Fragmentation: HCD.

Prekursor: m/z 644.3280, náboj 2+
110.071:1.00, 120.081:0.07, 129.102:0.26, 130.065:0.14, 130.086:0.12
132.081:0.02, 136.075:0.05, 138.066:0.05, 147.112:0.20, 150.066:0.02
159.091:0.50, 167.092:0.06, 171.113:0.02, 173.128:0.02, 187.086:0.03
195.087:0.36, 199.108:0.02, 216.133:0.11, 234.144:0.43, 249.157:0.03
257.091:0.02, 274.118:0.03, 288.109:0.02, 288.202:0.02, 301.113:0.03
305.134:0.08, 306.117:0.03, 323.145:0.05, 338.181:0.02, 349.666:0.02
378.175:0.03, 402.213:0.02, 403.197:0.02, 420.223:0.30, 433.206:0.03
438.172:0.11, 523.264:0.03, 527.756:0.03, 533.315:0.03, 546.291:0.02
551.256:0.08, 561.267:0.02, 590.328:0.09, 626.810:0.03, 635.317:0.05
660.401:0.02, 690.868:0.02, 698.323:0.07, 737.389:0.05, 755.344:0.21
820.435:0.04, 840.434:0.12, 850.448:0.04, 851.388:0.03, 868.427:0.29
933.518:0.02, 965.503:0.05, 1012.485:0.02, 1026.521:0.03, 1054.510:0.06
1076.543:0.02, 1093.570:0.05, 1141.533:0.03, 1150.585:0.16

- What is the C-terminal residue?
  Residue: lysine (K).

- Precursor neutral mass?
  First m/z − 1.00728, then × 2: 1286.641 Da.

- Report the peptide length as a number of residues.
  11 amino acid residues.

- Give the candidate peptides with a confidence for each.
    HGQDLFGIWSK (high, 99%)

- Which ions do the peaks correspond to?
  immonium H 110.071, immonium F 120.081, y1-H2O+ 129.102, y1-NH3+ 130.086, y1+ 147.112, immonium W 159.091, a2+ 167.092, internal GI 171.113, b2+ 195.087, y2-H2O+ 216.133, y2+ 234.144, internal WS 274.118, internal GQD 301.113, b3-H2O+ 305.134, b3-NH3+ 306.117, b3+ 323.145, b6++ 349.666, b7++ 378.175, y3-H2O+ 402.213, y3-NH3+ 403.197, y3+ 420.223, internal DLFG 433.206, b4+ 438.172, a5+ 523.264, b9++ 527.756, b5+ 551.256, y5+ 590.328, precursor-H2O++ 635.317, b6+ 698.323, y6+ 737.389, b7+ 755.344, a8+ 840.434, b8+ 868.427, y8+ 965.503, b9+ 1054.510, y9-NH3+ 1076.543, y9+ 1093.570, b10+ 1141.533, y10+ 1150.585